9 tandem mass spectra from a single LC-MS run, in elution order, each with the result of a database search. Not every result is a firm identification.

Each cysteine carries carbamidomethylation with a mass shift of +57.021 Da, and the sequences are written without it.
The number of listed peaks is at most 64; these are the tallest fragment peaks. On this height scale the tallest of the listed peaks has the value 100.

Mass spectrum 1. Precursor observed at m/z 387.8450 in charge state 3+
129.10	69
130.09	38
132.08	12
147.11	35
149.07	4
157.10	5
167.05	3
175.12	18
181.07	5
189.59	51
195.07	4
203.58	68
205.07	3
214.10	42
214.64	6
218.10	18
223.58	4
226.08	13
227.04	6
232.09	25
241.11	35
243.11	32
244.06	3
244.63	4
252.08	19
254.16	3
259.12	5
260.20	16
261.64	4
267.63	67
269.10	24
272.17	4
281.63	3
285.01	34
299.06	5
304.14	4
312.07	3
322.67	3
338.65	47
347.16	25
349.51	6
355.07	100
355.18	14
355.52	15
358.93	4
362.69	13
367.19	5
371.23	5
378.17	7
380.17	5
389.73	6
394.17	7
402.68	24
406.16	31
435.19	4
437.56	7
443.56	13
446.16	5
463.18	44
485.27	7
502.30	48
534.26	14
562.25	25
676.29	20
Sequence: unidentified

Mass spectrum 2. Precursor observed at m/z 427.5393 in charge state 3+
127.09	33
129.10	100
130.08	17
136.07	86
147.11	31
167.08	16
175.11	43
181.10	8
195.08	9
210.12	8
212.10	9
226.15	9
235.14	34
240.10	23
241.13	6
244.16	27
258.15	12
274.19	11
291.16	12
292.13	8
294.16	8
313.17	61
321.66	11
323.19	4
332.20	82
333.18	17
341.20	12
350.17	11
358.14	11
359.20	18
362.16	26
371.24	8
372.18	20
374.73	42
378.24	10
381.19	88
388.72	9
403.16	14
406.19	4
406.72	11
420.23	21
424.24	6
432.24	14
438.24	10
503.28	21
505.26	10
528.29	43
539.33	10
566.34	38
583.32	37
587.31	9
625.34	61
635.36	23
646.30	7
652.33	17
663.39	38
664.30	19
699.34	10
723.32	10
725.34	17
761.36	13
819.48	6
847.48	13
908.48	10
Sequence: no reliable match

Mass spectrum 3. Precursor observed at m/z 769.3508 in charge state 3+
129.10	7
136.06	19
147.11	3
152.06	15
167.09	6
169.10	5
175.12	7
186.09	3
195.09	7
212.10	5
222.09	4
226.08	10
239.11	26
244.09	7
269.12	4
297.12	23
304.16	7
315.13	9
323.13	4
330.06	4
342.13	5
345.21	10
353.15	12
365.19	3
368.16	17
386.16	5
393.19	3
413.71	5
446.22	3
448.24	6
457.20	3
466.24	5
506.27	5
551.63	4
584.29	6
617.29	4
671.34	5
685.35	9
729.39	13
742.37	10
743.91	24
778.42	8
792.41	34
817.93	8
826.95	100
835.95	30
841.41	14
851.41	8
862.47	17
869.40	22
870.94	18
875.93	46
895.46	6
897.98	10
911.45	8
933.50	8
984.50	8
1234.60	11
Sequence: unknown

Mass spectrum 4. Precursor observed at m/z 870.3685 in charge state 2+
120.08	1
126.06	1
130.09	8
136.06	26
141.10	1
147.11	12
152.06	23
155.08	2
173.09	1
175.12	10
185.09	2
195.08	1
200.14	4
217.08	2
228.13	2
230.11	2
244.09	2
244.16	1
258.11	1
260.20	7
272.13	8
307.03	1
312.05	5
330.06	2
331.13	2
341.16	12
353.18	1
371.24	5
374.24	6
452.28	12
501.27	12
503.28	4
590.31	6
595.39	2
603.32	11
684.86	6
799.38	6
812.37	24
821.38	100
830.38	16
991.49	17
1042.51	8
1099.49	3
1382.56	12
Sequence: RDS(+79.97)GSFEQYSENIK
ID confidence: moderate, 70%
Other contenders: RDSGS(+79.97)FEQYSENIK (very weak, 20%)
Peak identities, taking the likeliest candidate:
ion	m/z
imm. F	120.08
y1-NH3+	130.09
y1+	147.11
int. NI-CO	200.14
int. SE	217.08
int. NI	228.13
int. EQ-CO	230.11
int. EN	244.09
int. EQ	258.11
y2+	260.20
b2+	272.13
int. SEN	331.13
b3-H3PO4+	341.16
y3+	374.24
y4+	503.28
y5+	590.31
parent-H3PO4++	821.38
b12-H3PO4+	1382.56

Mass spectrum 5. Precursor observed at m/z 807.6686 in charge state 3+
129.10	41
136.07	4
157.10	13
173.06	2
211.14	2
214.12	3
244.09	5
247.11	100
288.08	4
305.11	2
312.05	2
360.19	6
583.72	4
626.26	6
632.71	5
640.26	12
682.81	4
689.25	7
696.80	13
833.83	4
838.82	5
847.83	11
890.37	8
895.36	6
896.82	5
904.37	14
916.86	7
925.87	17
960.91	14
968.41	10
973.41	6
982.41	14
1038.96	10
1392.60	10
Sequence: no peptide assigned

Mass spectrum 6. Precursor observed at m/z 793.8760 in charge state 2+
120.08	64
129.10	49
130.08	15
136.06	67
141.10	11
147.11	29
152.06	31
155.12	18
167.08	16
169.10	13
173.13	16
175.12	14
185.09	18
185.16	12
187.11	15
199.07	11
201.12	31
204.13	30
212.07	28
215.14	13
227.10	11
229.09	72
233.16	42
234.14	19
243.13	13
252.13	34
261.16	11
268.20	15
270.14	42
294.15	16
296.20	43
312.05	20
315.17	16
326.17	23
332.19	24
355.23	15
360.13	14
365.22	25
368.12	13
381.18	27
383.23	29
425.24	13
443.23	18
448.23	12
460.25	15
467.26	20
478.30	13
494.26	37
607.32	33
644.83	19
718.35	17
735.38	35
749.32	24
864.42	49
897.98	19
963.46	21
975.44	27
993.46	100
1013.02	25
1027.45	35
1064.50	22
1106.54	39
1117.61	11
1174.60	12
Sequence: ISS(+79.97)LLEEQFQQGK
ID confidence: strong, 95%
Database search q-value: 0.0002
Peak identities:
ion	m/z
imm. F	120.08
y1-H2O+	129.10
y1-NH3+	130.08
y1+	147.11
a2+	173.13
b2+	201.12
y2+	204.13
int. LE-CO	215.14
int. LE	243.13
b3-H3PO4+	270.14
y3-NH3+	315.17
y3+	332.19
b3+	368.12
b4-H3PO4+	383.23
y4-NH3+	443.23
y4+	460.25
y5+	607.32
y11-H3PO4++	644.83
y6-NH3+	718.35
y6+	735.38
y7+	864.42
y8-H2O+	975.44
y8+	993.46
y9+	1106.54

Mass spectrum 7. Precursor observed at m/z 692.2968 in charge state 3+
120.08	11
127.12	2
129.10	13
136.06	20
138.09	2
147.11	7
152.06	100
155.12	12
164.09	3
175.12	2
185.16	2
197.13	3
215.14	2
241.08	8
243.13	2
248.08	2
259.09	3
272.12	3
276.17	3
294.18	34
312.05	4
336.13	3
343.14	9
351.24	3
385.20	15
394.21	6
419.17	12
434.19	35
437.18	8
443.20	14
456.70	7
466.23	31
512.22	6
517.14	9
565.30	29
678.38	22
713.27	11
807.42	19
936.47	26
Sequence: ES(+79.97)HT(+79.97)PVSIQEEIVGDFK
ID confidence: weak, 50%
Other contenders: ESHT(+79.97)PVS(+79.97)IQEEIVGDFK (very weak, 25%); ES(+79.97)HTPVS(+79.97)IQEEIVGDFK (very weak, 25%)
Peak identities, taking the likeliest candidate:
ion	m/z
imm. F	120.08
y1-H2O+	129.10
y1+	147.11
int. VGD	272.12
y2-H2O+	276.17
y2+	294.18
b3-H3PO4+	336.13
y4+	466.23
b4-H3PO4+	517.14
y5+	565.30
y6+	678.38
b6-H3PO4+	713.27
y7+	807.42
y8+	936.47

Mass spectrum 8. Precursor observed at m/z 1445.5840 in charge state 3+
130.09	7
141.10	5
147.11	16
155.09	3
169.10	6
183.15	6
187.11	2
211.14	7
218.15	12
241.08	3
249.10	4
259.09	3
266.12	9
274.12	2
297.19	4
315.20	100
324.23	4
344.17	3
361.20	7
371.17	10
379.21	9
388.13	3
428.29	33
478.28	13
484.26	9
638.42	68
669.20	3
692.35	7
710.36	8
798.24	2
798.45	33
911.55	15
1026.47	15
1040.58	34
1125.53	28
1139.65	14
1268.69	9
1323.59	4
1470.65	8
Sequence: HQIVTMSNDVSEEES(+79.97)EEEEEDS(+79.97)DEEEVELCPILPAK
ID confidence: moderate, 75%
Other contenders: HQIVTMSNDVS(+79.97)EEESEEEEEDS(+79.97)DEEEVELCPILPAK (very weak, 10%); HQIVTMSNDVS(+79.97)EEES(+79.97)EEEEEDSDEEEVELCPILPAK (very weak, 5%)
Peak identities, taking the likeliest candidate:
ion	m/z
y1-NH3+	130.09
int. PA-CO	141.10
y1+	147.11
int. PA	169.10
int. PI-CO	183.15
int. VS	187.11
int. PI	211.14
y2+	218.15
int. EE-H2O	241.08
b2-NH3+	249.10
int. EE	259.09
b2+	266.12
int. LC	274.12
y3-H2O+	297.19
y3+	315.20
int. PIL	324.23
b3-H2O+	361.20
int. LCP	371.17
b3+	379.21
int. EEE	388.13
y4+	428.29
b4+	478.28
int. LCPI	484.26
y6+	638.42
b6-H2O+	692.35
b6+	710.36
y7+	798.45
b9+	1026.47
y9+	1040.58
b10+	1125.53
y10+	1139.65
y11+	1268.69
b12-H2O+	1323.59
b13+	1470.65

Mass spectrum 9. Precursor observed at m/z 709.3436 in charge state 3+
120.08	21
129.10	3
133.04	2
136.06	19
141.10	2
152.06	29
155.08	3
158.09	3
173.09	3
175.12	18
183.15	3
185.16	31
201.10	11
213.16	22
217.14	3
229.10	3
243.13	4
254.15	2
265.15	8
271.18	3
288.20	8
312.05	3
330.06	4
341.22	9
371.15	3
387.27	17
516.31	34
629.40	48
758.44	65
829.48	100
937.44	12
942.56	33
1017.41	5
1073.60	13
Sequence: VIQAEGS(+79.97)NSSMLAEIEVLR
ID confidence: weak, 55%
Other contenders: VIQAEGSNS(+79.97)SMLAEIEVLR (very weak, 25%); VIQAEGSNSS(+79.97)MLAEIEVLR (very weak, 20%)
Peak identities, taking the likeliest candidate:
ion	m/z
y1-NH3+	158.09
y1+	175.12
a2+	185.16
b2+	213.16
int. EI	243.13
y2-NH3+	271.18
y2+	288.20
b3+	341.22
y3+	387.27
y4+	516.31
y5+	629.40
y6+	758.44
y7+	829.48
y8+	942.56
y9+	1073.60

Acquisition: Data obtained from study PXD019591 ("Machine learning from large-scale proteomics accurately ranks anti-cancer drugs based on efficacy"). The analysed material came from Homo sapiens. Conditions of this sample: material: cancer cell line. The digesting enzyme was trypsin. The instrument in this experiment was Q Exactive Plus.